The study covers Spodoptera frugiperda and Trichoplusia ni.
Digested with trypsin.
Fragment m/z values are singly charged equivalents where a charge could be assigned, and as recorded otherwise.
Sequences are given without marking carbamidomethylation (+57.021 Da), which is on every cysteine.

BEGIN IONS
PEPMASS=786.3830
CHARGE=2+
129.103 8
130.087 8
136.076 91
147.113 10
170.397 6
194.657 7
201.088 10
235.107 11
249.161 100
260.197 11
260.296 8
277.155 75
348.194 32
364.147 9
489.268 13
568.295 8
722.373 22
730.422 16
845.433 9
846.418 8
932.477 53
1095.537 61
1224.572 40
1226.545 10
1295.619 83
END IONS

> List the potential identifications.
LYAEYSDQLNDIK
Est. probability: 99%
Lower-ranked matches: n/a

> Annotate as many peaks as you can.
| m/z | ion |
|---|---|
| 147.11 | y1 +K |
| 260.20 | y2 +I |
| 489.27 | y4 +ND |
| 730.42 | y6 +QL |
| 845.43 | y7 +D |
| 932.48 | y8 +S |
| 1095.54 | y9 +Y |
| 1224.57 | y10 +E |
| 1295.62 | y11 +A |
| 277.16 | b2 +LY |
| 348.19 | b3 +A |
| 129.10 | y1-18 |
| 130.09 | y1-17 |
| 249.16 | a2 |
| 201.09 | internal AE |
| 235.11 | internal YA |
| 136.08 | imm(Y) |

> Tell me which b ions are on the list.
b2 and b3.